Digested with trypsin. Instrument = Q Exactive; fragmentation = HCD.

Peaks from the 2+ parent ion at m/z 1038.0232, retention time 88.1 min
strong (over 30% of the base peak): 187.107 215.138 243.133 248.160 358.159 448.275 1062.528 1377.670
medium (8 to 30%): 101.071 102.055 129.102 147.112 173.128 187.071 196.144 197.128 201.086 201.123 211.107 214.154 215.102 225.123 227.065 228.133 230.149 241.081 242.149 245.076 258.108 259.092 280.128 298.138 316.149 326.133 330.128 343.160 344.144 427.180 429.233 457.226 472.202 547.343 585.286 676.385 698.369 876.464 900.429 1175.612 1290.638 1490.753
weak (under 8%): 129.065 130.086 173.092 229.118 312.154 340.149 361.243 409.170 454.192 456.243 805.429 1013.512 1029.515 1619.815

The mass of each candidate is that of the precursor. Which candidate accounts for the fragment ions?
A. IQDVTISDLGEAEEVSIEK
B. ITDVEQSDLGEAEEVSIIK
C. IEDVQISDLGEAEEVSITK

C

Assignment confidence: confident, 99%
Annotation: 147.112 [y1], 248.160 [y2], 361.243 [y3], 448.275 [y4], 547.343 [y5], 676.385 [y6], 805.429 [y7], 876.464 [y8], 1062.528 [y10], 1175.612 [y11], 1290.638 [y12], 1377.670 [y13], 1490.753 [y14], 243.133 [b2], 358.159 [b3], 457.226 [b4], 585.286 [b5], 698.369 [b6], 900.429 [b8], 1013.512 [b9], 129.102 [y1-H2O], 130.086 [y1-NH3], 230.149 [y2-H2O], 225.123 [b2-H2O], 340.149 [b3-H2O], 215.138 [a2], 429.233 [a4], 1029.515 [precursor-NH3++], 173.092 [EA-CO internal], 173.128 [IS-CO internal], 187.071 [GE internal], 187.107 [VS internal], 201.086 [EA internal], 201.123 [IS internal], 214.154 [QI-CO internal], 215.102 [DV internal], 227.065 [ED-H2O internal], 228.133 [VQ internal], 229.118 [DL internal], 241.081 [EE-H2O internal], 242.149 [QI internal], 245.076 [ED internal], 258.108 [GEA internal], 259.092 [EE internal], 298.138 [ISD-H2O internal], 316.149 [ISD internal], 326.133 [EDV-H2O internal], 330.128 [EAE internal], 343.160 [DVQ internal], 344.144 [EDV internal], 456.243 [DVQI internal], 472.202 [EDVQ internal], 101.071 [imm. Q], 102.055 [imm. E]